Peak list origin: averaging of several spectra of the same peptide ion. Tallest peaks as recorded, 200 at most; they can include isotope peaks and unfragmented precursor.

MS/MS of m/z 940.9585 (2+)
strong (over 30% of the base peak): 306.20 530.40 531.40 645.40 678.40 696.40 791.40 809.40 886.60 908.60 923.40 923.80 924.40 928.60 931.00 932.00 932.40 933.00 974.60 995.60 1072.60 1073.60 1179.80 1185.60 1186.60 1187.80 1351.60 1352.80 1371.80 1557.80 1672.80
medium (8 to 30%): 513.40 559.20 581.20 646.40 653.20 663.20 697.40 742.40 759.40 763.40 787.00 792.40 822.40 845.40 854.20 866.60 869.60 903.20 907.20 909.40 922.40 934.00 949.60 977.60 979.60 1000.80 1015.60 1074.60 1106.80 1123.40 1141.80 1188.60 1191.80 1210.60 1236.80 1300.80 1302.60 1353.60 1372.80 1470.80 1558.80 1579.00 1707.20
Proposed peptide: HADSVADLGEQIDNLQR - 0.99
Mods: none
Chemical formula: C77H125N25O30
Theoretical neutral mass: 1879.9024 Da
Explained intensity: 52%
Bonds covered: 12 of 16
Order taken from the database: H1-A2, Q11-I12, N14-Q16
Annotated peaks:
  530.40 y4
  645.40 y5
  886.60 y7
  1015.60 y8
  1072.60 y9
  1185.60 y10
  1300.80 y11
  1371.80 y12
  1470.80 y13
  1557.80 y14
  1672.80 y15
  581.20 b6
  696.40 b7
  809.40 b8
  866.60 b9
  995.60 b10
  1351.60 b13
  854.20 b16^2
  513.40 y4-17
  869.60 y7-17
  306.20 b3-18
  678.40 b7-18
  791.40 b8-18
  932.40 precursor-18^2
  531.40 y4+i
  697.40 b7+i
  1073.60 y9+i
  1186.60 y10+i
  1372.80 y12+i
  1558.80 y14+i

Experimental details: organism=Danio rerio. Fragmentation mode: CID. Fragment m/z values are accurate only to about 0.5.